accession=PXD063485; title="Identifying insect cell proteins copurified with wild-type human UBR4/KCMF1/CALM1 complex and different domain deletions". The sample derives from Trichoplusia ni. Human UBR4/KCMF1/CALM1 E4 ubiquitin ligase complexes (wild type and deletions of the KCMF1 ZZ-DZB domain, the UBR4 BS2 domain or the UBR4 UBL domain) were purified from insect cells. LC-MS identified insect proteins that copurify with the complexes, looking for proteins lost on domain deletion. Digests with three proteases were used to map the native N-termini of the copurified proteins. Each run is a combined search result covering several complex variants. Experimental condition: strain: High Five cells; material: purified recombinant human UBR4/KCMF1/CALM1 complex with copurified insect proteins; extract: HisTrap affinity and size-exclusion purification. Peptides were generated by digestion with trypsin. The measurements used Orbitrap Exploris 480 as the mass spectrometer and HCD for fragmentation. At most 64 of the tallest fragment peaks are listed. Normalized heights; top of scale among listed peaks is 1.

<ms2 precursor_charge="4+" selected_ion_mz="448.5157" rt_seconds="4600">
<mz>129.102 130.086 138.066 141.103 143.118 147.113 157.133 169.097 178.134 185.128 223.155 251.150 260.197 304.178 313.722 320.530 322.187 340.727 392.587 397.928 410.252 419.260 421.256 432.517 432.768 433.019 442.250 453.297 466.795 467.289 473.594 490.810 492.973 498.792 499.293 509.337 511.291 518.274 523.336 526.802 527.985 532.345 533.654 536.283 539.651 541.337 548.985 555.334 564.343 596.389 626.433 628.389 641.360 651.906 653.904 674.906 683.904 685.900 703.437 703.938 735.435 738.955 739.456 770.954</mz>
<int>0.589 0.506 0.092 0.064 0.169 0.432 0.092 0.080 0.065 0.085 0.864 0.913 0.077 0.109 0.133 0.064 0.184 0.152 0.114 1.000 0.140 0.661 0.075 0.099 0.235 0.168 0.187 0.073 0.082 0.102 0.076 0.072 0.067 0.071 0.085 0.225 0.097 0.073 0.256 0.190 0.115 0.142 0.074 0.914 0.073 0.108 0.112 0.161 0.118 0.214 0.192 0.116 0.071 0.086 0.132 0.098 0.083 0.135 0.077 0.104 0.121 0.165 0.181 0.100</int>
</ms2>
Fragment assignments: {"147.113": "y1 +K", "260.197": "y2 +L", "626.433": "y5 +PRL", "313.722": "y5 2+", "628.389": "y10 2+", "419.260": "y10 3+", "685.900": "y11 2+ +D", "735.435": "y12 2+ +V", "770.954": "y13 2+ +A", "251.150": "b2 +HL", "322.187": "b3 +A", "421.256": "b4 +V", "536.283": "b5 +D", "473.594": "b12 3+", "511.291": "b13 3+ +L", "548.985": "b14 3+ +L", "129.102": "y1-H2O", "130.086": "y1-NH3", "596.389": "y10-CH4SO 2+", "653.904": "y11-CH4SO 2+", "703.437": "y12-CH4SO 2+", "738.955": "y13-CH4SO 2+", "304.178": "b3-H2O", "518.274": "b5-H2O", "223.155": "a2", "432.517": "precursor-CH4SO 4+", "157.133": "int LA-CO", "185.128": "int LA", "703.938": "y12-CH4SO 2+ isotope", "739.456": "y13-CH4SO 2+ isotope"}
Possible sequences:
1. HLAVDIRM[Oxidation]VNPRLLK (confident)
PTMs: oxidation on M8 | Chemical formula: C79H139N25O20S | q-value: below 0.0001 | Organism: Trichoplusia ni